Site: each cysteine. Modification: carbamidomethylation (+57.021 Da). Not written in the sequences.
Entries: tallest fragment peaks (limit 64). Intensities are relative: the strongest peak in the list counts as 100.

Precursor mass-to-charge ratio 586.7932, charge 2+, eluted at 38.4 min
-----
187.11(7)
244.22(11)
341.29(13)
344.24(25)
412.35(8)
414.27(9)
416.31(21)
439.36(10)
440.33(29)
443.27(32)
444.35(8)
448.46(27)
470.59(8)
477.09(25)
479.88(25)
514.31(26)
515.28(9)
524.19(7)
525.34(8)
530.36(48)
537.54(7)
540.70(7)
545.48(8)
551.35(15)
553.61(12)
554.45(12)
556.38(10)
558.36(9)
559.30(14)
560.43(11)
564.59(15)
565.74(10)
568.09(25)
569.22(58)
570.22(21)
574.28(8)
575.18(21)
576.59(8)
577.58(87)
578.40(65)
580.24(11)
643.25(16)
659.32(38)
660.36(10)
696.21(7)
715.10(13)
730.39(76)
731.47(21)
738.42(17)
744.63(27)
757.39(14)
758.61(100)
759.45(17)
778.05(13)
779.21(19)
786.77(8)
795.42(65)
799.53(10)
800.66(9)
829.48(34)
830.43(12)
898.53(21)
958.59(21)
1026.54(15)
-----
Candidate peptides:
1) DVEVAENPTAK, firm, 99%
Mods: none; Chemical formula: C49H81N13O20; Calculated monoisotopic mass: 1171.5721 Da; Mass error: -0.2 ppm; Intensity explained: 40%; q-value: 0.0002; Measured neutral mass: 1171.572 Da; Order not fixed by the main ion series: D1-V2, P8-A10
Peak annotations: 416.31 (y4+), 530.36 (y5+), 659.32 (y6+), 730.39 (y7+), 829.48 (y8+), 958.59 (y9+), 479.88 (y9++), 344.24 (b3+), 443.27 (b4+), 514.31 (b5+), 643.25 (b6+), 757.39 (b7+), 1026.54 (b10+), 187.11 (a2+), 577.58 (precursor-H2O++), 444.35 (b4+ iso1), 515.28 (b5+ iso1), 660.36 (y6+ iso1), 731.47 (y7+ iso1), 830.43 (y8+ iso1)

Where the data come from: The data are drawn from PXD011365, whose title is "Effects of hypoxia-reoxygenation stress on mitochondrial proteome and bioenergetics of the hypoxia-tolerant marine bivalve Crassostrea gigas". The sample derives from Magallana gigas. Sample details: material: gill mitochondria; extract: phosphoprotein-enriched mitochondrial proteins. The peptides come from proteins digested with trypsin. Fragment ions were generated by CID. Fragment masses are of low resolution, good to about 0.5 m/z.